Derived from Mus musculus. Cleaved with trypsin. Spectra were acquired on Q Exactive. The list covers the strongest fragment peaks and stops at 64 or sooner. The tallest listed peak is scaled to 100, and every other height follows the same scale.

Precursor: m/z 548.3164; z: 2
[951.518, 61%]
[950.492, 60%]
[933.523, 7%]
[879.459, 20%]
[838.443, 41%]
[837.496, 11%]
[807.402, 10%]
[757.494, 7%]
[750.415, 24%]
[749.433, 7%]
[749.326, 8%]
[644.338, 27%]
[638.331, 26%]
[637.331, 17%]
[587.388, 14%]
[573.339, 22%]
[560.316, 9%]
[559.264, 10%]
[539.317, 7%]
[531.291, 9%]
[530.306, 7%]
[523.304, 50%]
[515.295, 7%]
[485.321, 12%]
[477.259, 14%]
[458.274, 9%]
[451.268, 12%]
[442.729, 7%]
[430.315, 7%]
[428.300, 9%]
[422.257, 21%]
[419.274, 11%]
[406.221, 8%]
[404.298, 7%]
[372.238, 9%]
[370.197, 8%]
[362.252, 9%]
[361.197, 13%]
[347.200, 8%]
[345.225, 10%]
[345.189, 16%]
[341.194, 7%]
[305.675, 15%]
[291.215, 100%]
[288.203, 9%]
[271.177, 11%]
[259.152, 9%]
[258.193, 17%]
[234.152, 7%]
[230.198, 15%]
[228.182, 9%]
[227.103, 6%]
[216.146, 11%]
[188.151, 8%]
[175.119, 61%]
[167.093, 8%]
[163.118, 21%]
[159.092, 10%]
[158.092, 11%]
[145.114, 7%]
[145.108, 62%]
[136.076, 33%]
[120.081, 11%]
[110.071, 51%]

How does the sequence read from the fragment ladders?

The precursor m/z of 548.3164 at charge 2+ translates to a neutral mass of 1094.618 Da.

y ions read from the C-terminal end; the starting point is water plus a proton (19.018):
y1 291.215: +272.197 = K(+144.10)
y2 422.257: +131.042 = M
y3 523.304: +101.047 = T
y4 638.331: +115.027 = D
y6 838.443: +200.112 = a gap, perhaps L/I + S, or T + V
Last y ion to whole peptide (MH+): 257.18 = L/I with the terminal +144.10

From a start of one proton (1.007), the b ions read from the N-terminal end:
b1 258.193: +257.186 = L/I with the terminal +144.10
b2 345.225: +87.032 = S
b4 573.339: +228.114 = a gap, perhaps D + L/I, or E + V
What remains between the final b ion and the whole peptide (MH+, less water)? 504.28 = a stretch of undetermined residues

b 345.225 plus y 638.331 differs from the neutral mass plus two protons by 113.08 = L/I

So the match is (itraq4)-LSLDTMK(itraq4), and its mass works out to 1094.625 Da. The ladders do not distinguish L from I.

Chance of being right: 99%
Fragment annotation:
* 145.108 = intact tag
* 230.198 = a1
* 258.193 = b1
* 291.215 = y1
* 345.225 = b2
* 422.257 = y2
* 430.315 = a3
* 523.304 = y3
* 539.317 = prec-18^2+
* 573.339 = b4
* 638.331 = y4
* 838.443 = y6